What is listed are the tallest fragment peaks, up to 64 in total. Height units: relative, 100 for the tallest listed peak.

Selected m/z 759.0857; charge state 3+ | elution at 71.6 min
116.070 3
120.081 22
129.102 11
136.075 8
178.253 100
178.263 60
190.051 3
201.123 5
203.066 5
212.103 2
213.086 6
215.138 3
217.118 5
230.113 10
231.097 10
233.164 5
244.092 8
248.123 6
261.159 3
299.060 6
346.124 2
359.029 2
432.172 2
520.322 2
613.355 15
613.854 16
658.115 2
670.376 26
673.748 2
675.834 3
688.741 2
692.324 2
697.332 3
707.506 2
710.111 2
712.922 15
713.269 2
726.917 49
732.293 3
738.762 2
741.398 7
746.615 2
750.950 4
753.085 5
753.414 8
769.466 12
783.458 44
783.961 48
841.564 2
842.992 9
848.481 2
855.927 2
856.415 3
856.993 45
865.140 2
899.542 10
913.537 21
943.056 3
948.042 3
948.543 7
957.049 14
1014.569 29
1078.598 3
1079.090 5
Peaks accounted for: 120.08 b2-NH3++ | 201.12 int. LS | 203.07 int. SD | 215.14 int. TI | 230.11 y2-H2O | 231.10 y2-NH3 | 233.16 int. IF-CO | 244.09 int. DQ | 248.12 y2 | 261.16 int. IF | 346.12 y3-NH3 | 432.17 y4-H2O | 520.32 b9++ | 613.36 b11++ | 613.85 b11++ M+1 | 670.38 b12++ | 692.32 y6-H2O | 726.92 b13++ | 753.09 precursor-H2O+++ | 753.41 precursor-NH3+++ | 783.46 b14++ | 783.96 b14++ M+1 | 848.48 b15-NH3++ | 856.99 b15++ | 913.54 b16++ | 948.04 b17-H2O++ | 948.54 b17-NH3++ | 957.05 b17++ | 1014.57 b18++ | 1078.60 b19++ | 1079.09 b19++ M+1
Candidates, best first:
  VRRQATTIIADNIIFLSDQT, probability 99%
Calculated monoisotopic mass: 2274.2332 Da; Matched intensity: 59%; Bond coverage: 10 of 19; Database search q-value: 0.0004; Source protein: Single-stranded DNA-binding protein, mitochondrial (SSBP1, Q04837); Protein's organism: Homo sapiens; Observed mass: 2274.235 Da; Order taken from the database: V1-I9, A10-D11

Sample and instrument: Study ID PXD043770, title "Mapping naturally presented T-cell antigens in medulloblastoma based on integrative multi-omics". Sample organism: Homo sapiens. Enzyme field: none; sample not digested. Fragmentation by HCD; spectra measured on Orbitrap Fusion Lumos.